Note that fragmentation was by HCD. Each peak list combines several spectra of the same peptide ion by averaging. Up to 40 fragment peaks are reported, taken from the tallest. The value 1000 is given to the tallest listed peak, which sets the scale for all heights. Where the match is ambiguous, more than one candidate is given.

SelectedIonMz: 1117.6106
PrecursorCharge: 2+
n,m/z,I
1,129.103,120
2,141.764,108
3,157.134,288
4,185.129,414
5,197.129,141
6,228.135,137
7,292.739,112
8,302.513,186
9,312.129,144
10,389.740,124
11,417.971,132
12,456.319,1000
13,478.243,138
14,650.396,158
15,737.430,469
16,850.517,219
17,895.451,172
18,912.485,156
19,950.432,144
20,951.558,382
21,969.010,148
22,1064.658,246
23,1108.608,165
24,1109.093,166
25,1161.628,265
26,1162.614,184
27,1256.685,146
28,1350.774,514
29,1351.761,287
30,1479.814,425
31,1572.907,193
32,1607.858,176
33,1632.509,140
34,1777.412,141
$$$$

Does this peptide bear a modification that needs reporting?
The answer is no.

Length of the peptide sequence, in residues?
Peptide length = 21 residues.

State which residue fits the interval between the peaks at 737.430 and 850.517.
The gap amounts to 113.087; the matching residue is leucine or isoleucine (L/I) at residue mass 113.084.

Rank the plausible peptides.
AILNNTQEGTQLTISGHPVLK
Confidence in the match: 99%

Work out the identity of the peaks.
129.103 y1-H2O; 157.134 a2; 185.129 b2; 197.129 internal-PV; 228.135 internal-LN; 456.319 y4; 650.396 y6; 737.430 y7; 850.517 y8; 951.558 y9; 969.010 y18++; 1064.658 y10; 1108.608 parent-H2O++; 1109.093 parent-NH3++; 1350.774 y13; 1351.761 y13 M+1; 1479.814 y14; 1607.858 y15